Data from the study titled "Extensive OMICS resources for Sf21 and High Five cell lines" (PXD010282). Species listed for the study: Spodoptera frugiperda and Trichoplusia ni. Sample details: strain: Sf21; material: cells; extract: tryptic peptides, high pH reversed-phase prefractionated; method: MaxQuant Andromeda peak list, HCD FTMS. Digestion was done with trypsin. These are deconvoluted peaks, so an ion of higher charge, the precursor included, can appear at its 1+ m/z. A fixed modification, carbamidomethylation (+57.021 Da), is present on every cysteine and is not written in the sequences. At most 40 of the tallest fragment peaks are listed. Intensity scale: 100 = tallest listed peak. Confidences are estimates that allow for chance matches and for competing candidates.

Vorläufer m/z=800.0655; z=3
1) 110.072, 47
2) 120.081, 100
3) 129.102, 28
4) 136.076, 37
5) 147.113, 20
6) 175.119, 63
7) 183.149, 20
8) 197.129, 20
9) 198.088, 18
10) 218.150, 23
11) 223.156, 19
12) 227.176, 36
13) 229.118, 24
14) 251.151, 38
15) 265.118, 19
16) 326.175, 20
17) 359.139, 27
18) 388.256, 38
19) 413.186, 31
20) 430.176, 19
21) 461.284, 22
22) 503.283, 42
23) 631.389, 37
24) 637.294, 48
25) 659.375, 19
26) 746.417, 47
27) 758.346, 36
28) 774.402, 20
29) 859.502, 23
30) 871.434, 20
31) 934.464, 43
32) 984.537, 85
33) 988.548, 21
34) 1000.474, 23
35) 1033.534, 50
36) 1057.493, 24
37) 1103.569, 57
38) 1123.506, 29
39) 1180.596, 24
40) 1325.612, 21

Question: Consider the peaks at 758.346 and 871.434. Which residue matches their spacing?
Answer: Subtraction gives 113.088, which matches the residue mass of leucine or isoleucine (L/I) (113.084).

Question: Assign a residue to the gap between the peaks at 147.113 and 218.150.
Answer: The distance between the peaks is 71.037, which fits the residue mass of alanine (A), 71.037.

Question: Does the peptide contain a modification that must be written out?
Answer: Yes, this peptide carries deamidation on N20.

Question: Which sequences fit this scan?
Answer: HLSFGTDIEGANTAPLDGVN(+0.98)GIAK 0.99

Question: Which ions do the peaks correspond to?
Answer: 110.072 -> Imm-H; 120.081 -> Imm-F; 129.102 -> y1-H2O; 147.113 -> y1; 218.150 -> y2; 223.156 -> a2; 229.118 -> int(DI); 251.151 -> b2; 388.256 -> y4; 503.283 -> y5; 659.375 -> y7; 758.346 -> b7; 774.402 -> y8; 871.434 -> b8; 984.537 -> y10; 1000.474 -> b9; 1057.493 -> b10; 1325.612 -> b13-H2O

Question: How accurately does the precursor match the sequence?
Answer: -2.7 ppm, based on a calculated m/z of 800.0677.

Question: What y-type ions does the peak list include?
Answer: y1, y2, y4, y5, y7, y8 and y10.

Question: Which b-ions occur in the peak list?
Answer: b2, b7, b8, b9 and b10.